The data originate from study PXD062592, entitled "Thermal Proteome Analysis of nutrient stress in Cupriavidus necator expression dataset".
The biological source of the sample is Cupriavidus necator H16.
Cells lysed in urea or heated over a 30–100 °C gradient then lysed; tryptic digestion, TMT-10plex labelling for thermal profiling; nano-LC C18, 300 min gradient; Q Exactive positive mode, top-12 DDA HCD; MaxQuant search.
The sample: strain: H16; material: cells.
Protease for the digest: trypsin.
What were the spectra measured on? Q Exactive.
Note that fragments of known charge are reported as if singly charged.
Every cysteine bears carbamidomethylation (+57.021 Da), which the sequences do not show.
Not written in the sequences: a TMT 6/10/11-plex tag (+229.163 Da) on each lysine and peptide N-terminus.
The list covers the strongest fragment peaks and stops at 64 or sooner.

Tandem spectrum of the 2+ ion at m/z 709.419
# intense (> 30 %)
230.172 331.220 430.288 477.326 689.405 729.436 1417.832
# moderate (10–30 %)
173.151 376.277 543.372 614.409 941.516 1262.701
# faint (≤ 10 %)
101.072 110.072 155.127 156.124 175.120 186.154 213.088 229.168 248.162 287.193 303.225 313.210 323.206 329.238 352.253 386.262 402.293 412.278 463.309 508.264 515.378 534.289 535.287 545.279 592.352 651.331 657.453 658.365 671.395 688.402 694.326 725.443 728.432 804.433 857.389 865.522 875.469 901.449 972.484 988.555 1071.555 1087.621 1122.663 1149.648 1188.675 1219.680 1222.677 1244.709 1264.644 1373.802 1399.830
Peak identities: 376.277 [y1 +K] | 477.326 [y2 +T] | 592.352 [y3 +D] | 689.405 [y4 +P] | 804.433 [y5 +D] | 875.469 [y6 +A] | 988.555 [y7 +L] | 1087.621 [y8 +V] | 331.220 [b1 +T] | 430.288 [b2 +V] | 543.372 [b3 +L] | 614.409 [b4 +A] | 729.436 [b5 +D] | 941.516 [b7 +PD] | 671.395 [y4-H2O] | 412.278 [b2-H2O] | 303.225 [a1] | 402.293 [a2] | 515.378 [a3] | 1417.832 [prec] | 213.088 [int DP] | 230.172 [tag ion]
Proposed peptide: TVLADPDTK (near certain, 99%)
Mods: only the fixed ones
Molecular formula: C57[13C]8H110N12[15N]2O20
Cleavages seen: 8 of 8
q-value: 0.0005
Neutral mass: 1416.823 Da
Order not shown by the fragments: none